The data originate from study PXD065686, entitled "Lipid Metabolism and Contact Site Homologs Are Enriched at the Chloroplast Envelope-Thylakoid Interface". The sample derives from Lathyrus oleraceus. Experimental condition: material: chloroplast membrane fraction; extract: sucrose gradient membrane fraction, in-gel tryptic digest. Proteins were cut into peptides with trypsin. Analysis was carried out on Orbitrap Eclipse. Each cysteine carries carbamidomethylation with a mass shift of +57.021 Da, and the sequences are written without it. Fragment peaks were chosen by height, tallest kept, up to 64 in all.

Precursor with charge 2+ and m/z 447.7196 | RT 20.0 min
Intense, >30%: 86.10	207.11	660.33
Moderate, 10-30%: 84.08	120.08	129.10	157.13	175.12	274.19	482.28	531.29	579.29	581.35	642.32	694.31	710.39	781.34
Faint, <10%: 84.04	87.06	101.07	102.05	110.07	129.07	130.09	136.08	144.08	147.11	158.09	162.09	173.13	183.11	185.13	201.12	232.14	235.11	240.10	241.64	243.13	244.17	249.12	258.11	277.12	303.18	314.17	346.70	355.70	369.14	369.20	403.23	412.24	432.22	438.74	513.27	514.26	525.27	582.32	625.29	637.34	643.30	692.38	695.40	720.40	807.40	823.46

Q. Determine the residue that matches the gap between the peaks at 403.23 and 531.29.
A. Measured gap 128.06 versus residue mass 128.06: a match to glutamine (Q).

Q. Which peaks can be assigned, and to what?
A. 84.04 -> Imm-E-18, 101.07 -> Imm-Q, 102.05 -> Imm-E, 120.08 -> Imm-F, 158.09 -> y1-17, 175.12 -> y1, 207.11 -> a2, 235.11 -> b2, 240.10 -> int(EQ-18), 249.12 -> int(FE-28), 258.11 -> int(EQ), 274.19 -> y2, 277.12 -> int(FE), 403.23 -> y3, 513.27 -> y4-18, 514.26 -> y4-17, 531.29 -> y4, 642.32 -> y5-18, 643.30 -> y5-17, 660.33 -> y5, 807.40 -> y6

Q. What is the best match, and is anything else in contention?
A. SFEQEVR (prob. 0.99)
Another precursor seems to contribute: LSDFEQR (2+, m/z 447.72): 201.12 -> b2, 303.18 -> y2, 432.22 -> y3, 579.29 -> y4, 694.31 -> y5, 781.34 -> y6